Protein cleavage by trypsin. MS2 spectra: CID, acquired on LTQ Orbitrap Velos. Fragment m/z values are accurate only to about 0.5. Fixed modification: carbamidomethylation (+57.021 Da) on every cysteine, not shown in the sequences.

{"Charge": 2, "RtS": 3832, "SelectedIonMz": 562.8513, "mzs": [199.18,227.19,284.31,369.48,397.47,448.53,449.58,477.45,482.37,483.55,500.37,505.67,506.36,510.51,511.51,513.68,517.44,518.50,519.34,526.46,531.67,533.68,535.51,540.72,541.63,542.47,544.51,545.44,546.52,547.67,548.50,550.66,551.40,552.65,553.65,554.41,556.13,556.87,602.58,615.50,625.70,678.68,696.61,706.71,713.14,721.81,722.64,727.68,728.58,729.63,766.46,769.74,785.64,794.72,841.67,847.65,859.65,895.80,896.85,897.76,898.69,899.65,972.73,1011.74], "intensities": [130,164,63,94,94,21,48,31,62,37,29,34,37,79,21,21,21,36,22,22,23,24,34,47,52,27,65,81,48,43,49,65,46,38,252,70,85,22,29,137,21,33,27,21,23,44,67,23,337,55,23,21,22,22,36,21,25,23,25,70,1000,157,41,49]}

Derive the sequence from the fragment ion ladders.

Precursor record: m/z 562.8513 | charge 2+ | neutral mass 1123.688 Da.

y series, read from the C-terminus, beginning at water plus a proton (19.018):
y? 500.37: +481.35 = a gap, left open
y? 615.50: +115.13 = D
y? 728.58: +113.08 = L/I
y? 898.69: +170.11 = tentatively A + V, or G + L/I, order unknown
y? 1011.74: +113.05 = L/I
Gap from the last y ion to MH+: 112.96 = L/I

Stepping through the b ions from the N-terminus, beginning from a proton (1.007):
b2 227.19: +226.18 = tentatively E + P, or L/I + L/I, order unknown
b3 284.31: +57.12 = G
b4 397.47: +113.16 = L/I
b5 510.51: +113.04 = L/I
b? 696.61: +186.10 = tentatively W, or A + D, or E + G, or S + V, order unknown
b? 859.65: +163.04 = Y
b? 972.73: +113.08 = L/I
From the final b ion to the full peptide (MH+, water subtracted): 133.95 = a gap, left open

Across the two ladders, b 696.61 to the complement of y 500.37: 71.28 = A

What the steps support is LLGLLDAYL[133.95 Da]; they leave the rest open. Mass does not tell L from I, so L stands for either.

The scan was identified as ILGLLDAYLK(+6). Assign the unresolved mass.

K(+6) weighs 134.115, for the gap of 133.95.
Its calculated mass is 1123.695 Da, and the precursor gives 1123.688.

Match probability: 0.99
Peak annotations:
199.18,a2
227.19,b2
284.31,b3
369.48,a4
397.47,b4
500.37,y4
510.51,b5
511.51,b5 isotope
553.65,precursor-H2O++
615.50,y5
696.61,b7
728.58,y6
729.63,y6 isotope
859.65,b8
898.69,y8
899.65,y8 isotope
972.73,b9
1011.74,y9